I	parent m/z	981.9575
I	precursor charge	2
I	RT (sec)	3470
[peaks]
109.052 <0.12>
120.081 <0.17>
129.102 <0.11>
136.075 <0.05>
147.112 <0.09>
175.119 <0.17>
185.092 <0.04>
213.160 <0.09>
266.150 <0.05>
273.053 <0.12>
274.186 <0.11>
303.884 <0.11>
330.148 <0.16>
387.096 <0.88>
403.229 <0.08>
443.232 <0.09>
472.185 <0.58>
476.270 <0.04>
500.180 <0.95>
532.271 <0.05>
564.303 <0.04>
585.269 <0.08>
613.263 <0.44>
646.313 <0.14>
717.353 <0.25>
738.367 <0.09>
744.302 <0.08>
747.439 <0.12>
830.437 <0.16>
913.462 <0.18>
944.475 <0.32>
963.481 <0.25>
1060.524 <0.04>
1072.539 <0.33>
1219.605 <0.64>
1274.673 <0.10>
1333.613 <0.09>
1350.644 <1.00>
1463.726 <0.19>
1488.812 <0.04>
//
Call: C[Pyro-carbamidomethyl]ENLIMFQNLANEEVR
Chance of being right: 0.75
Alternatives: none found
Assigned peaks:
ion	m/z
immonium F	120.081
y1	175.119
b2	273.053
y2	274.186
b3	387.096
y3	403.229
a4	472.185
b4	500.180
y4	532.271
a5	585.269
b5	613.263
y5	646.313
y6	717.353
b6	744.302
y7	830.437
y8	944.475
y9	1072.539
y10	1219.605
y11-NH3	1333.613
y11	1350.644
y12	1463.726

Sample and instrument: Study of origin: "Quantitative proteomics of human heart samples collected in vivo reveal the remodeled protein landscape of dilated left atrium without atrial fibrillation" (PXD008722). This one is from Homo sapiens. The peptides come from proteins digested with trypsin. For these measurements the instrument was Q Exactive and fragmentation was done by HCD.